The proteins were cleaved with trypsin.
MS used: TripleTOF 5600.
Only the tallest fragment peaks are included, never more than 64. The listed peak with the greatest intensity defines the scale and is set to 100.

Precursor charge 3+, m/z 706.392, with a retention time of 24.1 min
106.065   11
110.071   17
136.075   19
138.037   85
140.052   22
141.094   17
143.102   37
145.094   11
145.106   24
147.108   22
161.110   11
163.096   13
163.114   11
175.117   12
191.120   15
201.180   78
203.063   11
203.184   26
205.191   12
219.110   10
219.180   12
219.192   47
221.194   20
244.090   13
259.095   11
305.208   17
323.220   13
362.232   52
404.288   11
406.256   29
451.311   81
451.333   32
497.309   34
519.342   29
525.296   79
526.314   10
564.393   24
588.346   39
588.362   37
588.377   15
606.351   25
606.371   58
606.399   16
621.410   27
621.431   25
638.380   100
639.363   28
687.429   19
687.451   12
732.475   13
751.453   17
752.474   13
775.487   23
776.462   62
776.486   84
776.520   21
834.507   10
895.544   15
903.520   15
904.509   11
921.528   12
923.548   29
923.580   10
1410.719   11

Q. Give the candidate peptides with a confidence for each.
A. [iTRAQ8plex]-TLSVAFAGDSDQGLK[iTRAQ8plex], 99%

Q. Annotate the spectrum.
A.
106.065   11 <n/a>
110.071   17 <n/a>
136.075   19 <n/a>
138.037   85 <n/a>
140.052   22 <n/a>
141.094   17 <n/a>
143.102   37 <n/a>
145.094   11 <n/a>
145.106   24 <n/a>
147.108   22 <n/a>
161.110   11 <n/a>
163.096   13 <n/a>
163.114   11 <n/a>
175.117   12 <n/a>
191.120   15 <n/a>
201.180   78 <n/a>
203.063   11 <n/a>
203.184   26 <n/a>
205.191   12 <n/a>
219.110   10 <n/a>
219.180   12 <n/a>
219.192   47 <n/a>
221.194   20 <n/a>
244.090   13 <AGD internal>
259.095   11 <n/a>
305.208   17 <intact tag>
323.220   13 <n/a>
362.232   52 <n/a>
404.288   11 <n/a>
406.256   29 <b1>
451.311   81 <y1>
451.333   32 <n/a>
497.309   34 <n/a>
519.342   29 <b2>
525.296   79 <n/a>
526.314   10 <n/a>
564.393   24 <y2>
588.346   39 <n/a>
588.362   37 <b3-H2O>
588.377   15 <n/a>
606.351   25 <n/a>
606.371   58 <b3>
606.399   16 <n/a>
621.410   27 <n/a>
621.431   25 <y3>
638.380   100 <n/a>
639.363   28 <n/a>
687.429   19 <b4-H2O>
687.451   12 <n/a>
732.475   13 <n/a>
751.453   17 <n/a>
752.474   13 <n/a>
775.487   23 <n/a>
776.462   62 <n/a>
776.486   84 <b5>
776.520   21 <n/a>
834.507   10 <n/a>
895.544   15 <a6>
903.520   15 <n/a>
904.509   11 <n/a>
921.528   12 <n/a>
923.548   29 <b6>
923.580   10 <n/a>
1410.719   11 <n/a>

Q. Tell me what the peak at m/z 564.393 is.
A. The peak at m/z 564.393 belongs to y2, i.e. the last 2 residues (LK), charge 1+.

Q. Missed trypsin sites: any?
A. No missed sites.

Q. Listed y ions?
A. y1, y2 and y3.